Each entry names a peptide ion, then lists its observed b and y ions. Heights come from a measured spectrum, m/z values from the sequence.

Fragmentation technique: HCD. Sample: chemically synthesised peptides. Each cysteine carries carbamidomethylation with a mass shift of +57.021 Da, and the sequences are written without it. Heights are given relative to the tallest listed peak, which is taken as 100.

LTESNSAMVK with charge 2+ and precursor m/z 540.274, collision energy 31
147.113 100 y1
215.139 90 b2
246.181 51 y2
344.182 4 b3
368.687 10 y7^2
377.222 42 y3
448.259 3 y4
483.732 16 y9^2
535.291 26 y5
545.257 5 b5
649.334 17 y6
736.366 97 y7
865.408 94 y8
966.456 64 y9

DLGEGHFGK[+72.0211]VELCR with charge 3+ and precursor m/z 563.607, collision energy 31
175.119 71 y1
229.118 100 b2
286.140 20 b3
415.182 1 b4
472.204 5 b5
507.238 9 b9^2
577.276 13 y4
621.293 7 b11^2
637.819 43 y10^2
676.345 3 y5
730.851 22 y12^2
756.331 4 b7
757.851 3 b13^2
876.461 1 y6
933.482 7 y7
1013.469 16 b9
1241.580 1 b11
1274.631 1 y10

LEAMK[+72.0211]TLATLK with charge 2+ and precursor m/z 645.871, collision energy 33
147.113 100 y1
243.134 78 b2
260.197 73 y2
314.171 30 b3
361.245 15 y3
430.233 14 b7^2
432.282 15 y4
445.212 12 b4
846.529 32 y7
977.570 25 y8
1048.607 54 y9
1177.650 25 y10

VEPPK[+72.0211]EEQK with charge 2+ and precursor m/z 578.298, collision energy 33
147.113 8 y1
229.118 14 b2
275.171 4 y2
404.214 1 y3
415.716 16 y6^2
464.243 100 y7^2
533.257 2 y4
733.373 4 y5
830.425 24 y6
927.478 49 y7

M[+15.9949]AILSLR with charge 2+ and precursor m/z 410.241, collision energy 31
175.119 51 y1
219.080 1 b2
244.663 3 y4^2
288.203 2 y2
301.205 1 y5^2
332.164 35 b3
336.724 1 y6^2
375.235 68 y3
445.248 2 b4
488.319 100 y4
532.280 1 b5
601.403 2 y5
672.440 52 y6

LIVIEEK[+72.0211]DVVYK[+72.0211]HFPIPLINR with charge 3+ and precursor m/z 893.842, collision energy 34
145.085 12 y2^2
175.119 66 y1
227.175 100 b2
289.162 11 y2
326.244 46 b3
612.383 57 y5
822.520 99 y7
834.485 17 y13^2
969.588 48 y8
1056.578 17 y16^2
1106.647 42 y9
1121.099 25 y17^2
1177.641 13 y18^2
1306.763 26 y10
1469.826 22 y11
1568.895 14 y12

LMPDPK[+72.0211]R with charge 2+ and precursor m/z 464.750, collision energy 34
175.119 40 y1
245.132 4 b2
342.687 24 y5^2
375.235 2 y2
408.208 1 y6^2
472.288 100 y3
587.315 11 y4
684.367 38 y5
815.408 1 y6

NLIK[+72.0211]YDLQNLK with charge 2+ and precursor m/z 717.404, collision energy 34
147.113 18 y1
228.134 98 b2
260.197 13 y2
341.218 50 b3
374.240 34 y3
502.298 18 y4
541.334 5 b4
547.298 8 y8^2
603.840 6 y9^2
615.382 33 y5
730.409 36 y6
893.473 99 y7
1060.567 12 b8
1093.589 100 y8
1206.673 40 y9

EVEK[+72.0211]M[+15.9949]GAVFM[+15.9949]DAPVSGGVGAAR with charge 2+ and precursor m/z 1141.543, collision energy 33
175.119 61 y1
374.215 18 y4
587.326 22 y7
674.358 55 y8
870.479 100 y10
941.516 50 y11
1056.543 25 y12
1350.647 70 y14
1449.715 26 y15
1577.774 34 y17

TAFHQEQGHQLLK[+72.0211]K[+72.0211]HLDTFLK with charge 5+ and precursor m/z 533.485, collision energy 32
147.113 100 y1
173.092 32 b2
229.113 32 b4^2
260.197 12 y2
388.844 9 b10^3
437.245 4 y7^2
508.313 9 y4
518.733 2 b9^2
582.763 3 b10^2
585.278 4 b5
589.005 26 y13^3
623.340 7 y5
637.361 6 y9^2
639.305 7 b11^2
693.713 1 y16^3
693.903 16 y10^2
714.321 2 b6
719.368 11 b17^3
736.399 42 y17^3
750.445 16 y11^2
782.085 8 y18^3
795.905 3 b13^2
814.475 15 y12^2
873.483 1 y7
883.004 7 y13^2
964.492 1 b15^2
975.544 3 y15^2
1036.459 2 b9
1073.599 5 y8
1273.715 1 y9

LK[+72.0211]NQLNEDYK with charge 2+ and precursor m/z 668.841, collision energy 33
147.113 25 y1
310.176 33 y2
314.207 45 b2
425.203 12 y3
428.250 10 b3
554.246 16 y4
556.309 9 b4
612.299 8 y9^2
668.289 32 y5
781.373 31 y6
909.431 16 y7
1023.474 100 y8
1223.590 15 y9

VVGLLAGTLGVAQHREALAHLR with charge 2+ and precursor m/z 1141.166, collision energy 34
175.119 18 y1
256.166 15 b3
369.250 25 b4
482.334 11 b5
610.392 13 b7
711.440 100 b8
824.524 24 b9
881.545 12 b10
980.614 12 b11

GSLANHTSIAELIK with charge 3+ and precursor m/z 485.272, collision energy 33
145.061 32 b2
147.113 100 y1
187.144 9 y3^2
258.145 16 b3
260.197 40 y2
329.182 14 b4
373.281 23 y3
476.746 9 b10^2
502.324 13 y4
506.295 44 y9^2
563.317 22 y10^2
573.361 43 y5
598.835 56 y11^2
655.377 33 y12^2
686.445 15 y6
773.477 52 y7
874.524 56 y8
1011.583 11 y9